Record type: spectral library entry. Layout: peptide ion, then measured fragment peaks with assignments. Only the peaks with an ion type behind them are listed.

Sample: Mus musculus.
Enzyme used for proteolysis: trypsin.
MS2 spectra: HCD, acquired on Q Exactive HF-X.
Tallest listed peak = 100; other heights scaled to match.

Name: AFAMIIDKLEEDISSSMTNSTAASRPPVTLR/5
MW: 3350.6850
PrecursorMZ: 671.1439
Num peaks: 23
243.135 8 internal LE
245.132 11 internal MI
290.150 68 b3
316.169 12 internal AMI
357.215 6 internal IDK
393.197 8 a4
421.191 24 b4
463.283 12 y8^2
498.803 41 y9^2
534.325 89 y10^2
584.845 70 y11^2
628.360 89 y12^2
685.383 100 y13^2
727.395 46 y14-NH3^2
735.908 87 y14^2
801.433 40 y15^2
844.943 39 y16^2
888.461 49 y17^2
922.967 26 y18-H2O^2
931.978 37 y18^2
1003.568 13 b9
1132.615 14 b10
1376.683 36 b12
Est. probability: 99%

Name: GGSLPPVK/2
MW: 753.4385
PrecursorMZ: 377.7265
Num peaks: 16
70.066 39 P immonium
72.082 14 V immonium
84.081 17 K-NH3 immonium
86.097 100 L/I immonium
87.056 11 a2
129.103 23 y1-H2O
147.113 18 y1
202.082 15 b3
220.647 9 y4^2
294.181 8 internal PPV
312.192 14 y6-NH3^2
343.234 21 y3
422.277 5 y4-H2O
440.287 80 y4
553.369 3 y5
640.401 3 y6
Est. probability: 99%